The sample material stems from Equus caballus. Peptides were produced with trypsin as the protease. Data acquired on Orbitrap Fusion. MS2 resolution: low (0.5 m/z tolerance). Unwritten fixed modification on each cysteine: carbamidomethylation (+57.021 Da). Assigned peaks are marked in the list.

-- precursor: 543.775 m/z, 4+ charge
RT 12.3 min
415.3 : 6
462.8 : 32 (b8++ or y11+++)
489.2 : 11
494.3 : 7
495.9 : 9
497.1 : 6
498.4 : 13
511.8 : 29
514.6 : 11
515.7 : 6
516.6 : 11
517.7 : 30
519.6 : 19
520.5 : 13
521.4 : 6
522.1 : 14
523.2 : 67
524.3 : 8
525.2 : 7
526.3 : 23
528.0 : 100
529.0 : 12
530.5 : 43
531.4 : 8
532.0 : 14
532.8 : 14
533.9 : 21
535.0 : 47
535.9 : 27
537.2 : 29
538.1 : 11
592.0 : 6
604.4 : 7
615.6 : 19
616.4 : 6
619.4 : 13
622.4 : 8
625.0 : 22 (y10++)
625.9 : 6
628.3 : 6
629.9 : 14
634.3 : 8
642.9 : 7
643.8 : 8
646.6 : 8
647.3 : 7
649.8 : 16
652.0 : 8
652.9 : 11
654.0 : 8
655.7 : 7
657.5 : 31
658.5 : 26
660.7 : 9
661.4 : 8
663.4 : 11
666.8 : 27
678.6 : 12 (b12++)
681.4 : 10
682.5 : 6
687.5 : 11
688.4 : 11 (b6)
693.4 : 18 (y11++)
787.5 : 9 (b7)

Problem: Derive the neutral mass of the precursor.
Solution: 2171.071 Da, where the mass equals 4 times (m/z − 1.00728).

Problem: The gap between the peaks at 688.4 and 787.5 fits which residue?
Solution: Observed 99.1, residue mass 99.1, matched to valine (V).

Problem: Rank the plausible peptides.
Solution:
* ERPAYAVHGNM(ox)LHYVKDR | 99%

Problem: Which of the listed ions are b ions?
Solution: b6, b7 and b12.

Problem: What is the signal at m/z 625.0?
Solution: Peak at m/z 625.0, assigned y10++: the last 10 residues (GNMLHYVKDR), charge 2+.

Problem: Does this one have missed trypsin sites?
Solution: 1, located after K16.

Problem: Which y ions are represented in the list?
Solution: y10 and y11.